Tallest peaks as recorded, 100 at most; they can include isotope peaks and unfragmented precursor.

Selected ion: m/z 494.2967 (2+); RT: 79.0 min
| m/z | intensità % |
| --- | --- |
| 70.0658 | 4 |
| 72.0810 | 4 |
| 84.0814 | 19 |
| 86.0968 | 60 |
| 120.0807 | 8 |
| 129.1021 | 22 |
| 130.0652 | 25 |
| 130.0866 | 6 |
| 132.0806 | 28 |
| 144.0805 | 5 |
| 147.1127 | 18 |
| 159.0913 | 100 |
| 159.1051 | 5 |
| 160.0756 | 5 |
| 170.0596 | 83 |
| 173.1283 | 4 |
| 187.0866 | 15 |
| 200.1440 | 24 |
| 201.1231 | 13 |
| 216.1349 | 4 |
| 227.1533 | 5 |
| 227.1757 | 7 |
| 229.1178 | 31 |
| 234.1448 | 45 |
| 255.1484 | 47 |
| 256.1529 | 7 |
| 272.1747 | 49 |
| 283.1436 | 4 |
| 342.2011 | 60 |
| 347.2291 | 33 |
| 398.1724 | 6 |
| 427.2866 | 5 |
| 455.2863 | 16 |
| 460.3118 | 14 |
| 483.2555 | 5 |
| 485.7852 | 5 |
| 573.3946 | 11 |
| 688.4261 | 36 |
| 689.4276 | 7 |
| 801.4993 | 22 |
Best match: WLDLLLSK
Est. probability: 99%
Not ruled out: n/a
Modifications: none | Calculated monoisotopic mass: 986.5801 Da | Mass error: -1.2 ppm | Cleavages seen: 7 of 7 | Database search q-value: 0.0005 | From protein: Laminin G domain-containing protein (DPMN_186673, A0A9D4I9K3) | Location: 354-361 | Protein's organism: Dreissena polymorpha
Marked peaks: [(84.0814, "imm K-NH3"), (86.0968, "imm L/I"), (129.1021, "y1-H2O"), (130.0866, "y1-NH3"), (147.1127, "y1"), (159.0913, "imm W"), (173.1283, "int. LS-CO"), (201.1231, "int. LS"), (216.1349, "y2-H2O"), (227.1757, "int. LL"), (229.1178, "int. LD"), (234.1448, "y2"), (272.1747, "a2"), (342.2011, "int. LDL"), (347.2291, "y3"), (455.2863, "int. LDLL"), (460.3118, "y4"), (485.7852, "parent-NH3++"), (573.3946, "y5"), (688.4261, "y6"), (689.4276, "y6 isotope"), (801.4993, "y7")]

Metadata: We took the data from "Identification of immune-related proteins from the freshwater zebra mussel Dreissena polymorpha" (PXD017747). Biological source: Dreissena polymorpha. Proteins were subjected to digestion with trypsin. Mass spectrometer used: Q Exactive HF.